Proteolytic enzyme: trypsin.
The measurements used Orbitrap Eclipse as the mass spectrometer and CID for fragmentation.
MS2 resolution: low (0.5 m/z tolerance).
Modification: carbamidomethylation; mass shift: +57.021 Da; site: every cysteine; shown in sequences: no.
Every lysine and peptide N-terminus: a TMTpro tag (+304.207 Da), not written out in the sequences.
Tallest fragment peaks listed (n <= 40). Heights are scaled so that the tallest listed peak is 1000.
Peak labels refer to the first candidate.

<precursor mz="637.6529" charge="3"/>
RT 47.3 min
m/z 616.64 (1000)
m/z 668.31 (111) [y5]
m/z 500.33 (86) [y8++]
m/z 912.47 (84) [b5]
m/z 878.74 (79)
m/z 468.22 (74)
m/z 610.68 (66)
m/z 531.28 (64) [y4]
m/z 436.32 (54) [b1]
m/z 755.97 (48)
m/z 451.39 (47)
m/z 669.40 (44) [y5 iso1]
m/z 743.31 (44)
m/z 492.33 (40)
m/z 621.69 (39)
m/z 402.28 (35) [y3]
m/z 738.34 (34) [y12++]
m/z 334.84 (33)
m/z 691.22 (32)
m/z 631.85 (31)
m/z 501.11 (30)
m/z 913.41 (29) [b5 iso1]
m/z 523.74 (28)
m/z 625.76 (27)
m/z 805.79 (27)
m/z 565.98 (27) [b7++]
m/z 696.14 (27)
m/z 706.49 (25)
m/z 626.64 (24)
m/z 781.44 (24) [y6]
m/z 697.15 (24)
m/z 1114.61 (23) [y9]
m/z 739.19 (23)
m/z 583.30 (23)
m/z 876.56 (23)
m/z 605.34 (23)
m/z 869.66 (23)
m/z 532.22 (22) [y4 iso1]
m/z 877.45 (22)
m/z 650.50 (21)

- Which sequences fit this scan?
  1. MPYTDAM(ox)IHEVQR, 0.99

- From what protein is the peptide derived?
  Cytochrome P450 2C37 (Cyp2c37, P56654), residues 345 to 357 (other genes whose proteins hold it: 4).

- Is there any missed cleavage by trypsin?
  No.

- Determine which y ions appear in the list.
  y3, y4, y5, y6, y8, y9 and y12.

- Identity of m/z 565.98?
  The peak at m/z 565.98 is b7++: the first 7 residues (MPYTDAM), charge 2+.